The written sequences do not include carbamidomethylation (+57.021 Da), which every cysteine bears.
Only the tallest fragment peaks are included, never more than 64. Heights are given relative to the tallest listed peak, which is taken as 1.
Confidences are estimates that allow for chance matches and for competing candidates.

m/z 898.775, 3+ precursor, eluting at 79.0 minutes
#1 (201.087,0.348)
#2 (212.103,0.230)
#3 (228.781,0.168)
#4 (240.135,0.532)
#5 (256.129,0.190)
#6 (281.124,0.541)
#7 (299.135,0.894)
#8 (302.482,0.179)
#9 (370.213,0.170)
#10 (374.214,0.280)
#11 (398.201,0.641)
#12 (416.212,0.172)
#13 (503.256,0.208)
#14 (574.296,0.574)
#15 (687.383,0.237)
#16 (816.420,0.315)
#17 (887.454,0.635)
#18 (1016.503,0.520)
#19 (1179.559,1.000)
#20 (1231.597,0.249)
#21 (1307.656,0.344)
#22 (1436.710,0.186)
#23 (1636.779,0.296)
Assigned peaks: y3 +QAR = 374.214 | y4 +E = 503.256 | y5 +A = 574.296 | y6 +L = 687.383 | y7 +E = 816.420 | y8 +A = 887.454 | y9 +E = 1016.503 | y10 +Y = 1179.559 | y11 +K = 1307.656 | y12 +E = 1436.710 | y14 +AE = 1636.779 | b5 = 416.212 | b3-18 = 212.103 | b4-18 = 299.135 | b5-18 = 398.201 | int(AE) = 201.087
Sequence: AASSVAEVELTAEEKYEAELAEQAR (almost certain, 99%)
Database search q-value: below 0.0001
Order not fixed by the main ion series: A1-V5, A6-T11, A12-E13, Q23-R25

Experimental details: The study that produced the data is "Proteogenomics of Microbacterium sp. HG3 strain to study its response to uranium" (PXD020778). The sample analysed here came from Microbacterium sp. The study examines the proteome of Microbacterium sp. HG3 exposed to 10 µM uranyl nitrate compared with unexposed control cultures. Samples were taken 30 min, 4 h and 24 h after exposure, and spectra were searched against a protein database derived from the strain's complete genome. Sample conditions: strain: HG3. Digested with trypsin. The measurements were made on Q Exactive HF.